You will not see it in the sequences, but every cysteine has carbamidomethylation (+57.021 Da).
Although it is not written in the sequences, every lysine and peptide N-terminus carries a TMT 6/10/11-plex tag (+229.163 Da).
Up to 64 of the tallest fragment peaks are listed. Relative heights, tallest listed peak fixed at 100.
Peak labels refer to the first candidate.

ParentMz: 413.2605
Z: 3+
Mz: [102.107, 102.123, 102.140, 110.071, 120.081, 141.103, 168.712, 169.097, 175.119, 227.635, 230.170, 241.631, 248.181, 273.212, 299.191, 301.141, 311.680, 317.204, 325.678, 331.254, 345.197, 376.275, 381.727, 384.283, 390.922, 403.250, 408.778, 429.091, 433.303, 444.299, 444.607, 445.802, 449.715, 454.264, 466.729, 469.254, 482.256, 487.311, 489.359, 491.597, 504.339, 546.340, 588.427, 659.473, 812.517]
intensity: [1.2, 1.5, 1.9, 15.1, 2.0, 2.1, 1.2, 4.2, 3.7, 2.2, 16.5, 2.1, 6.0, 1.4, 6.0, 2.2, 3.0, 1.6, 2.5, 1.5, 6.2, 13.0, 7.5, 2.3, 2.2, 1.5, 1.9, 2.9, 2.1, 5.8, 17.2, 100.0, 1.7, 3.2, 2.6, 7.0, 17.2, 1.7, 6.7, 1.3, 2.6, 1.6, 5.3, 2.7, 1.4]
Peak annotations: y1 = 376.28 | y2 = 489.36 | y3 = 588.43 | b1 = 345.20 | b2 = 482.26 | b2++ = 241.63 | b4++ = 325.68 | a1 = 317.20 | a2 = 454.26 | imm H = 110.07 | tag ion = 230.17
Best hit: DHPAVIK, probability 99%
Mods: only the fixed ones
Precursor mass error: +0.1 ppm
Backbone bonds with an ion: 5 of 6
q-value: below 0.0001
Organism: Rattus norvegicus
Precursor neutral mass: 1236.760 Da
Order taken from the database: P3-A4

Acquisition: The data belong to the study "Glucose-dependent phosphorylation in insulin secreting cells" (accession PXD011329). The sample analysed here came from Rattus norvegicus. Conditions of this sample: strain: INS-1E; material: cell lysate; medium: Krebs-Ringer bicarbonate HEPES buffer; multiplexed conditions: high glucose 16.7 mM and low glucose 2.5 mM at 5, 30 and 60 min. Peptides were generated by digestion with trypsin. Instrument of acquisition: LTQ Orbitrap Elite.